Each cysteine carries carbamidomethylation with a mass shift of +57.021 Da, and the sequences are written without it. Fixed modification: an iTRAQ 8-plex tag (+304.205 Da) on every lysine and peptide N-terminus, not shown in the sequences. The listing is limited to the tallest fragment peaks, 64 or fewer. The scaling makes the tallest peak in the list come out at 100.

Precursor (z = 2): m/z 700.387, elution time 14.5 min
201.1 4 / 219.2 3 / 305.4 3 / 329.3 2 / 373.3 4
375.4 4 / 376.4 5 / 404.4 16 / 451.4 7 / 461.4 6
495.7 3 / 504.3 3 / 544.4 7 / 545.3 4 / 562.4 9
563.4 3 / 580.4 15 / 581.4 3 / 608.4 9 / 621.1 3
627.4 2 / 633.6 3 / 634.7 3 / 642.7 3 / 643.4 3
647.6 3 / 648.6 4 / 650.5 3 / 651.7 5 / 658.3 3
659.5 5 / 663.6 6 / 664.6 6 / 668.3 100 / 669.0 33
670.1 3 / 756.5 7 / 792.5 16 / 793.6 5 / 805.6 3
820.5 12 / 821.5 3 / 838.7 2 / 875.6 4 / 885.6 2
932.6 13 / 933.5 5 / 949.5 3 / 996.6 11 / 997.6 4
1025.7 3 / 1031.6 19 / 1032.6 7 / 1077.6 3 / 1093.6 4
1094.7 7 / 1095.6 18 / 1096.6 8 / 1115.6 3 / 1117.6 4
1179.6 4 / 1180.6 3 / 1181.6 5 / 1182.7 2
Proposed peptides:
1. VGM[+15.9949]PDEK, secure, 98%
Modifications: oxidation on M3
Calculated monoisotopic mass: 1398.7638 Da
Explained intensity: 25%
Bonds covered: 5 of 6
Observed mass: 1398.759 Da
Residues the ladder does not order: P4-D5
Peak assignments:
201.1 4 (?) / 219.2 3 (?) / 305.4 3 (?) / 329.3 2 (?) / 373.3 4 (?)
375.4 4 (?) / 376.4 5 (a1+) / 404.4 16 (b1+) / 451.4 7 (y1+) / 461.4 6 (b2+)
495.7 3 (?) / 504.3 3 (?) / 544.4 7 (?) / 545.3 4 (?) / 562.4 9 (y2-H2O+)
563.4 3 (?) / 580.4 15 (y2+ or a3+) / 581.4 3 (?) / 608.4 9 (b3+) / 621.1 3 (?)
627.4 2 (?) / 633.6 3 (?) / 634.7 3 (?) / 642.7 3 (?) / 643.4 3 (?)
647.6 3 (?) / 648.6 4 (?) / 650.5 3 (?) / 651.7 5 (?) / 658.3 3 (?)
659.5 5 (?) / 663.6 6 (?) / 664.6 6 (?) / 668.3 100 (?) / 669.0 33 (?)
670.1 3 (?) / 756.5 7 (?) / 792.5 16 (y4+) / 793.6 5 (y4+ 13C) / 805.6 3 (?)
820.5 12 (b5+) / 821.5 3 (b5+ 13C) / 838.7 2 (?) / 875.6 4 (?) / 885.6 2 (?)
932.6 13 (?) / 933.5 5 (?) / 949.5 3 (b6+) / 996.6 11 (y6+) / 997.6 4 (y6+ 13C)
1025.7 3 (?) / 1031.6 19 (?) / 1032.6 7 (?) / 1077.6 3 (?) / 1093.6 4 (?)
1094.7 7 (?) / 1095.6 18 (?) / 1096.6 8 (?) / 1115.6 3 (?) / 1117.6 4 (?)
1179.6 4 (?) / 1180.6 3 (?) / 1181.6 5 (?) / 1182.7 2 (?)

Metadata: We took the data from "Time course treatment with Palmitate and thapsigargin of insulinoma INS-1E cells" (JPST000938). Sampled organism(s): Rattus rattus. Experimental condition: material: INS-1E insulinoma cells; strain: INS-1E. Proteolysis: trypsin. How were the spectra acquired? On LTQ Orbitrap Velos, using CID. The fragment scans are low resolution (about ±0.5 m/z).